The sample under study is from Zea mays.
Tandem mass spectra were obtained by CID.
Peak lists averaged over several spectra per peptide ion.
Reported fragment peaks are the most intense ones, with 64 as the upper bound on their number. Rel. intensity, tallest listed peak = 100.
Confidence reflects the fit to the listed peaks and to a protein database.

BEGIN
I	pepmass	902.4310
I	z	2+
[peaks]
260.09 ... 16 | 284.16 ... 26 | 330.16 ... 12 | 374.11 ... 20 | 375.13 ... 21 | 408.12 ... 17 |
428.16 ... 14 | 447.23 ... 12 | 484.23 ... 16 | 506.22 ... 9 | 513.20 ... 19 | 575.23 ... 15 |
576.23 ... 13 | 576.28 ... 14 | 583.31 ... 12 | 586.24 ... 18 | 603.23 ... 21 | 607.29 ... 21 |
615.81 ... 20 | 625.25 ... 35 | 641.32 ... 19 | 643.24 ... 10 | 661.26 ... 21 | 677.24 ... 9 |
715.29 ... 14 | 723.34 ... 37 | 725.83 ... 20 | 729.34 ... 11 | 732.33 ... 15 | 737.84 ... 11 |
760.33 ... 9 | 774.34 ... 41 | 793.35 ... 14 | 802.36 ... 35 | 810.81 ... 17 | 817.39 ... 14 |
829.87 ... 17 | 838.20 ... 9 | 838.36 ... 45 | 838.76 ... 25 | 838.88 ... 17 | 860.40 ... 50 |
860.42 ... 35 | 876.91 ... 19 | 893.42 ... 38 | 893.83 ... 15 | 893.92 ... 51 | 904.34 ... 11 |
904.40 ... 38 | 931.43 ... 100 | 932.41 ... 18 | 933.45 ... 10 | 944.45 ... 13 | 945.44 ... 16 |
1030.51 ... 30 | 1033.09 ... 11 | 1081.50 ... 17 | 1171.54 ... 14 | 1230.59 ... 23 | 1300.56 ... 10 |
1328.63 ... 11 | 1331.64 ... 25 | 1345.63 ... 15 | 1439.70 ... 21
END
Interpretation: SIEEDSLVAHFEYHK
Certainty: 99%
Next best: none found
PTMs: none; Theoretical neutral mass: 1802.8475 Da; Order not shown by the fragments: S1-I2, H14-K15
What each peak is:
ion	m/z
y2	284.16
y3	447.23
y4	576.28
y5	723.34
y6	860.40
y7	931.43
y8	1030.51
y10	1230.59
y10^2+	615.81
y11	1345.63
y12^2+	737.84
y13^2+	802.36
b3	330.16
b6	661.26
b7	774.34
b9	944.45
b10	1081.50
y10-17^2+	607.29
y11-17	1328.63
y12-17^2+	729.34
y13-18^2+	793.35
b6-18	643.24
prec-18^2+	893.42
prec-17^2+	893.92
int(EED)	374.11
b9 isotope	945.44